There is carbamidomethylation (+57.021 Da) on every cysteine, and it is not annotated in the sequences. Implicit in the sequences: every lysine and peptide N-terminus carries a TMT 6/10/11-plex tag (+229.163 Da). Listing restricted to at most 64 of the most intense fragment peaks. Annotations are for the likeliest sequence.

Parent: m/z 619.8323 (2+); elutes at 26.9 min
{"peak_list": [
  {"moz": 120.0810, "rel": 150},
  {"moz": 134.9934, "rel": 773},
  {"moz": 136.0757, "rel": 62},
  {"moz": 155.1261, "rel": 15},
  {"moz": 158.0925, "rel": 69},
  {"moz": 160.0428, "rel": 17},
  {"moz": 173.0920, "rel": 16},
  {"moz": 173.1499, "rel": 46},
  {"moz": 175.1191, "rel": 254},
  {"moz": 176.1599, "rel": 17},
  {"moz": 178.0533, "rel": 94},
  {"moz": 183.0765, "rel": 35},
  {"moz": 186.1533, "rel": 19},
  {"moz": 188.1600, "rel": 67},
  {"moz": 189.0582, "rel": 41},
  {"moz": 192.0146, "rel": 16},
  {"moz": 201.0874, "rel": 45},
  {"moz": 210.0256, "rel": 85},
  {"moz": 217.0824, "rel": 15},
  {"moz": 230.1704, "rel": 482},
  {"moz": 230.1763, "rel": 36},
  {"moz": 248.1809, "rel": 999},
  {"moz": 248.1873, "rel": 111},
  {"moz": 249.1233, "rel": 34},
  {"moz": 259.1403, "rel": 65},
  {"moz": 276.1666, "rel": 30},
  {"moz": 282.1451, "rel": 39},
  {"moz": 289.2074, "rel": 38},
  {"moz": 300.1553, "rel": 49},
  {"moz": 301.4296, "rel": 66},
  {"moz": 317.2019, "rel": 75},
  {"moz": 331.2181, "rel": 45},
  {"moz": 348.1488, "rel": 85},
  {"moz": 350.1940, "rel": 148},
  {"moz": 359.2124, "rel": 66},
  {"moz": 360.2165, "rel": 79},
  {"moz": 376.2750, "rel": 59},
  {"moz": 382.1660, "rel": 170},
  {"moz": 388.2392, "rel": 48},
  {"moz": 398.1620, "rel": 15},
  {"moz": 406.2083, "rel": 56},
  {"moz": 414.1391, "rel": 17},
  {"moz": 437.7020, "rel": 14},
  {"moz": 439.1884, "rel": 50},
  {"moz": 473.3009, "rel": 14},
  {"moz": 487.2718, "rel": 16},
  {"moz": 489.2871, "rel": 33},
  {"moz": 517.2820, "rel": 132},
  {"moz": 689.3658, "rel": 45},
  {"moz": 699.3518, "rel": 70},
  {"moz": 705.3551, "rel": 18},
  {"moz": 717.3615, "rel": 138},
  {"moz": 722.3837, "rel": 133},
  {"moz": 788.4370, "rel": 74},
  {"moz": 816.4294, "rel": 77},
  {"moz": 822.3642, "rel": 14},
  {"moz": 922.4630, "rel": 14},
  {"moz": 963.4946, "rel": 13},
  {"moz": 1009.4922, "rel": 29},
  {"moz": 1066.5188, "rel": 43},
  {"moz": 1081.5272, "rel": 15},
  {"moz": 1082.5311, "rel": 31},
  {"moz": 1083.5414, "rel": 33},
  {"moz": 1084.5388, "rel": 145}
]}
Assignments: {"175.12": "y1", "276.17": "y2", "722.38": "y6", "922.46": "y8", "317.20": "b1", "388.24": "b2", "517.28": "b3", "717.36": "b5", "816.43": "b6", "963.49": "b7", "158.09": "y1-NH3", "259.14": "y2-NH3", "406.21": "y3-NH3", "705.36": "y6-NH3", "699.35": "b5-H2O", "289.21": "a1", "489.29": "a3", "689.37": "a5", "788.44": "a6", "282.15": "int P[Oxidation]SV-H2O", "300.16": "int P[Oxidation]SV", "120.08": "immonium F", "230.17": "tag ion"}
Putative IDs:
#1 SAEP[Oxidation]SVFTR (confidence 0.75)
Measured neutral mass: 1237.650 Da

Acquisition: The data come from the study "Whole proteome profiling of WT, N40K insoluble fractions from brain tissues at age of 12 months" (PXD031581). The sample was sourced from Mus musculus. Sample details: run type: fraction series; material: hippocampus; time: 12 months of age; extract: RIPA-insoluble fraction (8 M urea, 2% SDS); tmt mix: wild type and N40K transgenic; fraction: 33. The proteins had been digested by trypsin. MS/MS on Q Exactive HF, fragmentation by HCD.